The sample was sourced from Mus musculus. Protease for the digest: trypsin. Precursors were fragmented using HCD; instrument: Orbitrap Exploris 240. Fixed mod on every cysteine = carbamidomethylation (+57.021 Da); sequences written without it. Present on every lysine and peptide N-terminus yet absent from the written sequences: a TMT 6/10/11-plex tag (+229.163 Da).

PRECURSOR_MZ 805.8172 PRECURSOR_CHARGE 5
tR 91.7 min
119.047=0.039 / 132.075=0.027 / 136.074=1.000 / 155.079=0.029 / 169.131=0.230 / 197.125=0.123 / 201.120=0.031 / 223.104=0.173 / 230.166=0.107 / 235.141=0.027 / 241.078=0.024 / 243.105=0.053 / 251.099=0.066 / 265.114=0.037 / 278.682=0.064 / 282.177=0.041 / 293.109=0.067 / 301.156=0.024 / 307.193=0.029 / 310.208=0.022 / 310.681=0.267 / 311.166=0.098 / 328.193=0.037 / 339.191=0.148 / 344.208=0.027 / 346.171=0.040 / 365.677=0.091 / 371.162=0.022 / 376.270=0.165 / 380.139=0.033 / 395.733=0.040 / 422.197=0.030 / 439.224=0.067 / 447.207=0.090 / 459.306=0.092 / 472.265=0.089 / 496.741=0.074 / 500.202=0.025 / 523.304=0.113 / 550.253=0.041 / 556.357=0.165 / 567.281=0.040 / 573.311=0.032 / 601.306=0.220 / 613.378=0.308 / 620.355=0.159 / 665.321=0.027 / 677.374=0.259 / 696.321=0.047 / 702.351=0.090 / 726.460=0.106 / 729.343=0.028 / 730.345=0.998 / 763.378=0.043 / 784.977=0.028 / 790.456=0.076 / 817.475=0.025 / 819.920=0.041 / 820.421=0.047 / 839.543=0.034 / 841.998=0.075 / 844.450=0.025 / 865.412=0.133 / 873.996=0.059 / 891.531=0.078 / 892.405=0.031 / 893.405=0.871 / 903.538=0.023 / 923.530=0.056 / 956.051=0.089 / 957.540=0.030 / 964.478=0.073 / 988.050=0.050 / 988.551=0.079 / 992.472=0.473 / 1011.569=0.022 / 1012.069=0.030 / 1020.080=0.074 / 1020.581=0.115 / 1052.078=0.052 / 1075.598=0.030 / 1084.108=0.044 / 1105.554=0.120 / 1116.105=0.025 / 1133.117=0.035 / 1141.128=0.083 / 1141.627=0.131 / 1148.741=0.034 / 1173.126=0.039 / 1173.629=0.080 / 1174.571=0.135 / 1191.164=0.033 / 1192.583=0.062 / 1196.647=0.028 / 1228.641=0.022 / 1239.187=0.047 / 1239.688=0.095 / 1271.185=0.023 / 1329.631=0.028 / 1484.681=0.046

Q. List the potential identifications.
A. GGQEEYVLSYEPVNQQEVNYTRPVIILGPM(+15.99)K [very high, 99%]

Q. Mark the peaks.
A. 136.074 (Imm-Y), 730.345 (b5), 893.405 (b6), 992.472 (b7), 613.378 (y4-CH4SO), 310.681 (y3 2+), 677.374 (y4), 169.131 (internal-PV-CO), 601.306 (b4), 223.104 (internal-SY-CO), 556.357 (y3-CH4SO), 376.270 (y1), 620.355 (y3), 339.191 (y4 2+), 1174.571 (b9-H2O), 865.412 (a6), 1141.627 (y18-CH4SO 2+ iso1), 197.125 (internal-PV), 1105.554 (b8), 1020.581 (y16-CH4SO 2+ iso1), 523.304 (y2), 230.166 (cleaved tag), 726.460 (y5-CH4SO), 311.166 (internal-PVN), 1239.688 (y20-CH4SO 2+ iso1), 459.306 (y2-CH4SO), 702.351 (a5), 472.265 (b3), 956.051 (y15-CH4SO 2+), 1141.128 (y18-CH4SO 2+), 1173.629 (y18 2+ iso1), 988.551 (y15 2+ iso1), 891.531 (y14-CH4SO 2+), 790.456 (y5), 841.998 (y13-CH4SO 2+), 1020.080 (y16-CH4SO 2+), 964.478 (a7), 439.224 (internal-PVNQ), 293.109 (internal-EY), 251.099 (internal-SY), 278.682 (y3-CH4SO 2+), 1192.583 (b9), 873.996 (y13 2+), 923.530 (y14 2+), 243.105 (internal-NQ), 1052.078 (y16 2+), 988.050 (y15 2+), 696.321 (internal-PVNQQE), 1239.187 (y20-CH4SO 2+), 1484.681 (b11), 1084.108 (y17-CH4SO 2+), 395.733 (y5 2+), 567.281 (internal-PVNQQ), 1173.126 (y18 2+), 265.114 (internal-YT), 839.543 (y6-CH4SO), 1148.741 (y9-CH4SO), 380.139 (internal-SYE), 573.311 (a4), 201.120 (internal-LS), 155.079 (internal-GP), 307.193 (y4-CH4SO 2+), 344.208 (b2), 1116.105 (y17 2+), 500.202 (internal-NQQE), 903.538 (y6), 1271.185 (y20 2+), 371.162 (internal-NQQ), 310.208 (internal-PVI)